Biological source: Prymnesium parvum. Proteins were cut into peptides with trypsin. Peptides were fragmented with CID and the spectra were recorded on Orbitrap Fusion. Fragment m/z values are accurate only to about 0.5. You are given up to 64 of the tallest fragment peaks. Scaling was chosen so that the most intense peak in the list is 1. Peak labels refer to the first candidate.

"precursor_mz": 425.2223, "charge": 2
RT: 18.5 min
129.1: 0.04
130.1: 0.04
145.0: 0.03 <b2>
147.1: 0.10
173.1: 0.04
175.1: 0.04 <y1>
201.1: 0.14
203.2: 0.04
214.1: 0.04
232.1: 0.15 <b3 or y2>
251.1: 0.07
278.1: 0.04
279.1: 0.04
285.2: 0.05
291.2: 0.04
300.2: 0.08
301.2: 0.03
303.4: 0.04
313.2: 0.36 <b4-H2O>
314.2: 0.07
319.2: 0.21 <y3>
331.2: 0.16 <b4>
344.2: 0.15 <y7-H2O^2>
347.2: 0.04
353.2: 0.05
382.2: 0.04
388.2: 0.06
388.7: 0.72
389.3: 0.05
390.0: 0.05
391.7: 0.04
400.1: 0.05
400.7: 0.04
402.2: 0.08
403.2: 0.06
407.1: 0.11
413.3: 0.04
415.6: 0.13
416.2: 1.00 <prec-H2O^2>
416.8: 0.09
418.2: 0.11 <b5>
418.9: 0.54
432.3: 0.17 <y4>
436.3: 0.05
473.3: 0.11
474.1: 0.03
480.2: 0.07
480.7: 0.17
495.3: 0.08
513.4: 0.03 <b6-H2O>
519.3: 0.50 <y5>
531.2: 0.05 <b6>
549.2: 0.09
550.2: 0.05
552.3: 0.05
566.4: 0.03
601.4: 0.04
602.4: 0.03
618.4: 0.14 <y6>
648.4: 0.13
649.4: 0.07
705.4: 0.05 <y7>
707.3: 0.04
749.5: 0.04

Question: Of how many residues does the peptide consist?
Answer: A total of 9 residues.

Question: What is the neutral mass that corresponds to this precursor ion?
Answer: 848.430 Da, the result of (m/z minus 1.00728) times 2.

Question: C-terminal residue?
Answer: R (arginine).

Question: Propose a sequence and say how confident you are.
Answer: SGSVSISGR (confidence 99%)